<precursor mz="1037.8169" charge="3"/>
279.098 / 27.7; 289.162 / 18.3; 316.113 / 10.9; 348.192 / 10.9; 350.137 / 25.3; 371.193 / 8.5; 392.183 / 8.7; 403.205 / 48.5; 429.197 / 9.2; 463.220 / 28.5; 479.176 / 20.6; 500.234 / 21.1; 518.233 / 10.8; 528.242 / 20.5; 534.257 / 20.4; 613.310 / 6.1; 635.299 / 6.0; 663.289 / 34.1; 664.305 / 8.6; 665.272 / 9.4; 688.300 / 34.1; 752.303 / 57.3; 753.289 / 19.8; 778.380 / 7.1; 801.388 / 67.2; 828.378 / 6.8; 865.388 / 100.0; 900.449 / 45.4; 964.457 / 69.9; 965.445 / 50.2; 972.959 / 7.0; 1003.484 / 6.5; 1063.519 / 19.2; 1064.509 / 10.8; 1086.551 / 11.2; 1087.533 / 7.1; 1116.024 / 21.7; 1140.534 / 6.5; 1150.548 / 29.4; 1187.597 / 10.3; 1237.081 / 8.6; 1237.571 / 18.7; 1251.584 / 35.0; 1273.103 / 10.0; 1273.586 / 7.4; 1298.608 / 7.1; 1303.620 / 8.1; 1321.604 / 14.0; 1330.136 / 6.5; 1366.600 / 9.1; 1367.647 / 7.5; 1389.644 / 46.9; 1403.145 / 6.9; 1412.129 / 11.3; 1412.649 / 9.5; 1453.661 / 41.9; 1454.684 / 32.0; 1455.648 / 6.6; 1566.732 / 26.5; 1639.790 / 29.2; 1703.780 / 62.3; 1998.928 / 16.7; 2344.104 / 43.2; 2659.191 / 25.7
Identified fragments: 289.162 y2 +NR | 403.205 y3 +N | 518.233 y4 +D | 665.272 y5 +M(ox) | 865.388 y7 +LS | 752.303 b6 | 1412.129 b25^2+ | 688.300 y6-CH4SO | 801.388 y7-CH4SO | 965.445 y17-NH3^2+ | 1403.145 b25-H2O^2+ | 316.113 internal EGE | 350.137 internal YEG | 463.220 internal LYEG | 479.176 internal YEGE
Rank 1: C(cam)LYEGETAQIQSHISDTSIILSM(ox)DNNR
Conf.: 60%
Measured neutral mass: 3110.429 Da

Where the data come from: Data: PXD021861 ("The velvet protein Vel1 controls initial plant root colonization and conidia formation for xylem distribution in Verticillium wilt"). Organism: Verticillium dahliae JR2. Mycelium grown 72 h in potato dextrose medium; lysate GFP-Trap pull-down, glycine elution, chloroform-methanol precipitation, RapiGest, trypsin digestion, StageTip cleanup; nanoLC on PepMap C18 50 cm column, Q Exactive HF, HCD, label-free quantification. Experimental condition: strain: JR2; material: mycelium; medium: potato dextrose medium; time: 72 h growth; extract: GFP-Trap affinity pull-down. The proteins were cleaved with trypsin. The instrument used was Q Exactive HF. Charge deconvolution was applied to those fragments whose charge was readable.